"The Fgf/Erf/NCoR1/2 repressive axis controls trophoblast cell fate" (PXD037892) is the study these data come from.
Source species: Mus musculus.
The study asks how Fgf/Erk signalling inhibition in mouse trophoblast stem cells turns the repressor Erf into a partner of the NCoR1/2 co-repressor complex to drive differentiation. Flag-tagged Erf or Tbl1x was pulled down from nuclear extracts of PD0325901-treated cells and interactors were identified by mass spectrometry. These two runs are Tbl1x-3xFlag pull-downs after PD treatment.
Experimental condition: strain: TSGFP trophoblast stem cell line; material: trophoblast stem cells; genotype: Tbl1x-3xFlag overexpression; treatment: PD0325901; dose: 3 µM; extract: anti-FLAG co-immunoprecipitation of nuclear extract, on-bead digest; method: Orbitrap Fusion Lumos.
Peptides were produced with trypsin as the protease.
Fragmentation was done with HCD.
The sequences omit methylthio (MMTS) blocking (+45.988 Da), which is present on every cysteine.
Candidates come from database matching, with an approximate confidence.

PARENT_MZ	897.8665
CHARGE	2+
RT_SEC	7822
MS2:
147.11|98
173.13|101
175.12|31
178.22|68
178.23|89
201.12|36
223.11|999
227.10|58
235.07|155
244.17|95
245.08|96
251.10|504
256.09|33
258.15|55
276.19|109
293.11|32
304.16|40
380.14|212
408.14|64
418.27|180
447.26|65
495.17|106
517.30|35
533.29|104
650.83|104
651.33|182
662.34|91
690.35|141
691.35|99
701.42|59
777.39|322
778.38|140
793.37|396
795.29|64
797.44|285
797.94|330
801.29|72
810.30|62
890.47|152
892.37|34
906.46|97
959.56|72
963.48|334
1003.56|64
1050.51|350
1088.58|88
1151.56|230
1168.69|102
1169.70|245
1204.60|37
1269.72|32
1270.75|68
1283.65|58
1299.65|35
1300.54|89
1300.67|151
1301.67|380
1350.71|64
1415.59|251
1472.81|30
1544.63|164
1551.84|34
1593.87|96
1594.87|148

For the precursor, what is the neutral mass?
From (m/z − 1.00728) × 2 we get 1793.718 Da.

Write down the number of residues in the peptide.
It has 16 residues.

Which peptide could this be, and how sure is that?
{"SYEDCTSGIMEDSAIK": "99%"}

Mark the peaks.
223.11,a2
251.10,b2
793.37,y7
1050.51,y10
963.48,y9
1415.59,y13
1151.56,y11
380.14,b3
418.27,y4
1544.63,y14
495.17,b4
533.29,y5
147.11,y1
906.46,y8
245.08,ED internal
662.34,y6
408.14,YED internal
258.15,SGI internal
293.11,YE internal

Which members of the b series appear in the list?
b2, b3 and b4.

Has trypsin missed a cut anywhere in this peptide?
Zero.

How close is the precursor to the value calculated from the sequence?
We calculate m/z 897.8652, so the error is +1.5 ppm.